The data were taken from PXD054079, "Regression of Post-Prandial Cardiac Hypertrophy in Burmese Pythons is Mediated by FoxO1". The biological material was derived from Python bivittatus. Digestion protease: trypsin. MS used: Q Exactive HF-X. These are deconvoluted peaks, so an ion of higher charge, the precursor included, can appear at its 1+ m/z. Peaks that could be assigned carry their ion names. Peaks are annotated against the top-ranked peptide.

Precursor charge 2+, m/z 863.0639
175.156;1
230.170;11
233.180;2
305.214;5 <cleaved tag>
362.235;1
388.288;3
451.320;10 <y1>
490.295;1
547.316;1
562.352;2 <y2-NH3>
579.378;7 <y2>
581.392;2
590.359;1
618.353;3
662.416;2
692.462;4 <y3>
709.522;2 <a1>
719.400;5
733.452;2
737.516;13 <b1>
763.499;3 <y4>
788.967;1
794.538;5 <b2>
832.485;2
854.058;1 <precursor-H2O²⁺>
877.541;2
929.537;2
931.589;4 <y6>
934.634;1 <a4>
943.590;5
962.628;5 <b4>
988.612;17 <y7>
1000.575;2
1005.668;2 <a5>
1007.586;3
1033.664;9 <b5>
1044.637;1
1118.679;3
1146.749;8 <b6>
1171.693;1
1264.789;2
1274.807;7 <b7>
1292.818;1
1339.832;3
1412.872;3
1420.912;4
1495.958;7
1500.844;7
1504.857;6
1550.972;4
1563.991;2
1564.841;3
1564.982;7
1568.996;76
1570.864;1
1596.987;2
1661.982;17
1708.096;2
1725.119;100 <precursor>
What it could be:
  [TMTpro]-K[TMTpro]GPAAIQK[TMTpro] (secure)
Cleavages seen: 6 of 7
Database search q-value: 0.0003
From protein: Keratin, type I cytoskeletal 9 (KRT9, P35527)
Observed mass: 1724.113 Da
Order not shown by the fragments: P3-A4